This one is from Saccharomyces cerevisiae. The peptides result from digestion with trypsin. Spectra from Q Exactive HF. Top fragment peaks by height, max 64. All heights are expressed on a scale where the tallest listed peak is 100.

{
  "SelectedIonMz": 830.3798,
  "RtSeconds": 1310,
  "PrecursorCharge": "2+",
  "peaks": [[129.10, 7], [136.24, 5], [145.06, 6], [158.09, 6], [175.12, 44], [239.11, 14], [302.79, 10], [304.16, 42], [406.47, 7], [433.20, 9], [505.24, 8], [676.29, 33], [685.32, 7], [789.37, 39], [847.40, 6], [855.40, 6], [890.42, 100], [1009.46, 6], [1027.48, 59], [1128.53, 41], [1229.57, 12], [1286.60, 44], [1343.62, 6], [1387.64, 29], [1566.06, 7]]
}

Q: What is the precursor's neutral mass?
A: The m/z less the proton mass (1.00728), all multiplied by 2, is 1658.745 Da.

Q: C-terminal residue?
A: R = arginine.

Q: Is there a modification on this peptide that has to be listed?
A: The answer is no.

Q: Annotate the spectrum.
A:
- 175.12: y1 +R
- 304.16: y2 +E
- 433.20: y3 +E
- 676.29: y5 +NE
- 789.37: y6 +I
- 890.42: y7 +T
- 1027.48: y8 +H
- 1128.53: y9 +T
- 1229.57: y10 +T
- 1286.60: y11 +G
- 1387.64: y12 +T
- 145.06: b2 +GS
- 158.09: y1-17
- 1009.46: y8-18
- 505.24: y8-18^2+
- 685.32: y12-18^2+
- 239.11: TH internal

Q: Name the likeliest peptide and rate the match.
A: GSQTGTTHTINEEER (confidence 99%)

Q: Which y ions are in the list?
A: y1, y2, y3, y5, y6, y7, y8, y9, y10, y11 and y12.

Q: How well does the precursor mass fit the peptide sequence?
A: Against the calculated m/z of 830.3821, the error is -2.7 ppm.

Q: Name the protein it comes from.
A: Fimbrin (SAC6, P32599), residues 128 to 142.